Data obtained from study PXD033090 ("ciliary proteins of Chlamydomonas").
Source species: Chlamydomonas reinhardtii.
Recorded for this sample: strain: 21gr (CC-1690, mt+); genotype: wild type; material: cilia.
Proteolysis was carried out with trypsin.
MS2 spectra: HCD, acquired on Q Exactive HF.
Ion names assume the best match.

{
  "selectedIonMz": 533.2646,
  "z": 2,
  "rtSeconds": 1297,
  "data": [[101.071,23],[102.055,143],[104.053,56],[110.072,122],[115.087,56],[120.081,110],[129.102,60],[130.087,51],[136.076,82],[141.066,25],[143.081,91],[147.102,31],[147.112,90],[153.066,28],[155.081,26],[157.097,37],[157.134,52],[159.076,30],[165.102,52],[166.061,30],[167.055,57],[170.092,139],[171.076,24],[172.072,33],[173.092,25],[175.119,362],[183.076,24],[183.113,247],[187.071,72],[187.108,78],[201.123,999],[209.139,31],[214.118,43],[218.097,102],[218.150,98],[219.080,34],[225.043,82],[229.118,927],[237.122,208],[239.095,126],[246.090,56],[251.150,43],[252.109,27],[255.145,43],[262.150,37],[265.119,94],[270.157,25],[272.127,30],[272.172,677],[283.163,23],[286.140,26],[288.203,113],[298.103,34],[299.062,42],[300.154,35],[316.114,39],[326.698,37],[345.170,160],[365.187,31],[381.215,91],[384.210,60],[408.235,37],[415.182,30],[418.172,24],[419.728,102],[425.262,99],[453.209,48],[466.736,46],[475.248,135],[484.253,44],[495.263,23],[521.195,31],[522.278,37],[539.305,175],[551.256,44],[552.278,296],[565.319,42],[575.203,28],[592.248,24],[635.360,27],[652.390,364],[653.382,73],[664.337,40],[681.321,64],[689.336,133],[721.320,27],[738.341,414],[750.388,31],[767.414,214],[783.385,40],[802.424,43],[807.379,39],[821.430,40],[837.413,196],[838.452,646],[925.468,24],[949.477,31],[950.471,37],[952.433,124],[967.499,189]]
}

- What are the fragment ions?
  y1 +K 147.112, y2 +A 218.150, y3 +Y 381.215, y4 +N 495.263, y5 +G 552.278, y6 +E 681.321, y7 +G 738.341, y8 +V 837.413, y9 +D 952.433, b2 +LD 229.118, y1-H2O 129.102, y1-NH3 130.087, y7-NH3 721.320, a2 201.123, internal-VGE 286.140, immonium E 102.055, immonium Y 136.076

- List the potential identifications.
  LDVGEGNYAK
Est. probability: 99%
Next best: none
Probably co-isolated: VEADLNHLR [z=2] - y1 175.119, y2 288.203, b3 300.154, b4 415.182, y3 425.262, y4 539.305, y5 652.390, y6 767.414, y7 838.452, y8 967.499